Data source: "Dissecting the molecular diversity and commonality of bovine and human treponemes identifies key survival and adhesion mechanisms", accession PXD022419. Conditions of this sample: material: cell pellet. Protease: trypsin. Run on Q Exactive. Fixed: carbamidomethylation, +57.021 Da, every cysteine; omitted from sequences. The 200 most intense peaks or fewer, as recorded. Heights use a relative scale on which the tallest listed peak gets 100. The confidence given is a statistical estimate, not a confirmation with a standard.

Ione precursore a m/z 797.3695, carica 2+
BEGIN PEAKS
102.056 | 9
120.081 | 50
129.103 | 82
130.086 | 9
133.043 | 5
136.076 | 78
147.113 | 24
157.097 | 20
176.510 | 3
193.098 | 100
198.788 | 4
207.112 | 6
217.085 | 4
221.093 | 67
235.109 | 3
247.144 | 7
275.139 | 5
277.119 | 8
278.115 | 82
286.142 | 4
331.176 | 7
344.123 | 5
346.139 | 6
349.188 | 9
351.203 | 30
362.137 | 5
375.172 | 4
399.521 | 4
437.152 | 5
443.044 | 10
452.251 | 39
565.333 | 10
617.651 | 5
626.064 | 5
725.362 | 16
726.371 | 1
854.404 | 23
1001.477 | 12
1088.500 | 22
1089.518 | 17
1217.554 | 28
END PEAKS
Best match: GYGVESFECLTGFK
Estimated confidence: secure, 99%
PTMs: only the fixed ones
Chemical formula: C72H104N16O23S
Monoisotopic mass: 1592.7181 Da
Precursor mass error: +4.0 ppm
Protein: Phosphoglucomutase (HMPREF9195_01812, A0AA87NTH3)
Location: 373-386
Measured neutral mass: 1592.724 Da
Residues whose order the peaks leave open: G1-Y2, G12-F13
Identified fragments: y1+ = 147.113, y3+ = 351.203, y4+ = 452.251, y5+ = 565.333, y6+ = 725.362, y7+ = 854.404, y8+ = 1001.477, y9+ = 1088.500, y10+ = 1217.554, b2+ = 221.093, b3+ = 278.115, y1-H2O+ = 129.103, y1-NH3+ = 130.086, a2+ = 193.098, internal GV = 157.097, internal SF-CO = 207.112, internal SF = 235.109, internal FE = 277.119, internal GVE = 286.142, internal CLT = 375.172, internal FEC = 437.152, E immonium = 102.056, F immonium = 120.081, C(cam) immonium = 133.043, Y immonium = 136.076, y6+ isotope = 726.371